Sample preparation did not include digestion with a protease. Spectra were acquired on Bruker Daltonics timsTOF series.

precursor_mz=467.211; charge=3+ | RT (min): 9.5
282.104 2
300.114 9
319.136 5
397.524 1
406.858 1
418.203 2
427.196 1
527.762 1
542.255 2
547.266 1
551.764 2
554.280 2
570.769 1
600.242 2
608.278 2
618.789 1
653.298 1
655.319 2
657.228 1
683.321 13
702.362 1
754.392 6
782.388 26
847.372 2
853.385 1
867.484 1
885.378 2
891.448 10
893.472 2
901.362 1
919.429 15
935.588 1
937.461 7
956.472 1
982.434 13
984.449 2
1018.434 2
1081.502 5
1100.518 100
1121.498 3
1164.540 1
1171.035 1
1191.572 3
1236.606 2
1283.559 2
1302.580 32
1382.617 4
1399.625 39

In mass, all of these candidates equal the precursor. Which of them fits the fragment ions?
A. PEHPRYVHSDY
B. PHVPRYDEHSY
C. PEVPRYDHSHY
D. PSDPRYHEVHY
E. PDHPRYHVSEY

(D)
How many b and y ions does each candidate match? 1 for A, 1 for B, 3 for C, 11 for D and 1 for E.

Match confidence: high
Peak annotations: 319.136 = y2; 418.203 = y3; 847.372 = y6; 1100.518 = y8; 608.278 = y9++; 1302.580 = y10; 300.114 = b3; 853.385 = b7; 427.196 = b7++; 982.434 = b8; 1081.502 = b9; 542.255 = y8-NH3++; 282.104 = b3-H2O; 1399.625 = parent; 554.280 = internal PRYH; 683.321 = internal PRYHE; 782.388 = internal PRYHEV